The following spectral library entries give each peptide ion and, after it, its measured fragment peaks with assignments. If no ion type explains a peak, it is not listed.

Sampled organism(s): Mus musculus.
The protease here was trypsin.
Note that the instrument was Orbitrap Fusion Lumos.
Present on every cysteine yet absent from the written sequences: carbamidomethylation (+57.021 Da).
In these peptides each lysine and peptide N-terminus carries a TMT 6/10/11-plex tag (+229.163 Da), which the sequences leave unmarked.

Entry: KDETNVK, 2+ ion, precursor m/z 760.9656
230.170 [999] [intact tag]
376.275 [440] [y1+]
475.344 [146] [y2+]
523.797 [125] [b5++]
559.433 [105] [a1+]
572.359 [51] [y3-NH3+]
587.428 [275] [b1+]
589.386 [135] [y3+]
690.434 [168] [y4+]
702.455 [556] [b2+]
803.502 [101] [a3+]
819.477 [260] [y5+]
831.498 [180] [b3+]
904.550 [62] [a4+]
932.544 [90] [b4+]
934.503 [200] [y6+]
1018.593 [67] [a5+]
1046.587 [400] [b5+]
1117.660 [158] [a6+]
1145.655 [226] [b6+]
Reliability: 99%